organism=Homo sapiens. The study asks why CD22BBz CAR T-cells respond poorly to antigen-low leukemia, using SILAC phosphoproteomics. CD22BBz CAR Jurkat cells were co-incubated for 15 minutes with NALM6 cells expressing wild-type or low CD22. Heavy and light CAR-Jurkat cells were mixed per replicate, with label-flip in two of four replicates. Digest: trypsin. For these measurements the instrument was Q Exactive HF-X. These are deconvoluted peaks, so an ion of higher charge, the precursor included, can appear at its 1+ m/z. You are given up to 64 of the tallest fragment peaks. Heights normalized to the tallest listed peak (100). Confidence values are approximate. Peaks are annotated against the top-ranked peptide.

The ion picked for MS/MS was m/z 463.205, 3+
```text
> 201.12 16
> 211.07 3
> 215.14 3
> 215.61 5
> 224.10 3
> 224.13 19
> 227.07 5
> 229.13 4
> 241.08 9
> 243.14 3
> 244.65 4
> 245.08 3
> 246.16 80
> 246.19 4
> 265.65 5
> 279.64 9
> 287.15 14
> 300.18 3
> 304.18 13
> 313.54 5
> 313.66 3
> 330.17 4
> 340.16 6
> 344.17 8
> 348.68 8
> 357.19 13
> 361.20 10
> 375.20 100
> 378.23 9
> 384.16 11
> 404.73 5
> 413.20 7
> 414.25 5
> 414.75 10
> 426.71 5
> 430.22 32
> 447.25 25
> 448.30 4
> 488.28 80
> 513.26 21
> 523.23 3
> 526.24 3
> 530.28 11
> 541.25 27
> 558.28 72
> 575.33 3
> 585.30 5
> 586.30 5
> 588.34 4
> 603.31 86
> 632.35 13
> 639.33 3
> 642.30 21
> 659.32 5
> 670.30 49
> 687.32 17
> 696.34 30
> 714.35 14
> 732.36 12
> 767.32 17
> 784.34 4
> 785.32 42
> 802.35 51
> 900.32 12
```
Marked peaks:
mz,ion
246.16,y2 +AR
375.20,y3 +E
488.28,y4 +L
244.65,y4^2
603.31,y5 +D
732.36,y6 +E
304.18,b2 +FR
361.20,b3 +G
900.32,b7
229.13,y2-NH3
357.19,y3-H2O
585.30,y5-H2O
714.35,y6-H2O
287.15,b2-NH3
430.22,b4-H3PO4
215.61,b4-H3PO4^2
558.28,b5-H3PO4
279.64,b5-H3PO4^2
687.32,b6-H3PO4
802.35,b7-H3PO4
215.14,internal LE-CO
227.07,internal ED-H2O
243.14,internal LE
245.08,internal ED
Best hit: FRGS[Phospho]QEDLEAR
Posterior probability: 99%
Other candidates: nothing close
Modifications: phosphorylation on S4
Chemical formula: C54H87N18O23P
Calculated mass: 1386.5929 Da
Explained intensity: 59%
Bonds covered: 7 of 10
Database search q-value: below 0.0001
Measured neutral mass: 1386.593 Da
Order not fixed by the main ion series: F1-R2, S4-Q5, A10-R11